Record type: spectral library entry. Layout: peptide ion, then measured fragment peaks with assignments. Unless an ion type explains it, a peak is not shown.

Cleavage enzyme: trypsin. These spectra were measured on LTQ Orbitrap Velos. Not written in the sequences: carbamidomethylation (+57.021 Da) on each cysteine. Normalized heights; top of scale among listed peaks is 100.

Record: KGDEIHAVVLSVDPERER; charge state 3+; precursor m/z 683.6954
110.071	14.4 immonium H
175.118	20.3 y1
209.102	7.5 HA internal
230.634	6.2 y3^2
270.179	3.0 AVV internal
301.150	5.2 b3
302.098	2.8 GDE internal
335.168	7.5 y5-NH3^2
340.671	6.8 b6^2
343.682	100.0 y5^2
376.189	9.7 b7^2
407.237	3.6 HAVV internal
412.185	3.7 b4-H2O
425.724	9.5 b8^2
430.193	3.2 b4
460.263	3.6 y3
512.243	3.2 PERE internal
515.279	9.3 a5
543.276	5.2 b5
550.787	3.5 y9^2
600.323	6.1 y10^2
649.855	8.0 y11^2
669.329	14.8 y5-NH3
678.025	4.5 parent-NH3^3
678.355	8.3 parent-NH3^3 M+1
680.333	5.1 b6
685.372	20.0 y12^2
686.355	34.3 y5
745.390	2.9 y13-NH3^2
751.367	4.9 b7
753.902	28.1 y13^2
784.350	2.8 y6-NH3
810.446	7.7 y14^2
850.439	6.0 b8
949.511	4.4 b9
960.990	14.6 y17^2
970.456	4.1 y8-NH3
987.484	3.6 y8
1083.542	3.2 y9-NH3
1100.565	3.1 y9
1199.645	2.5 y10
1363.710	7.1 b13
P(correct): 0.99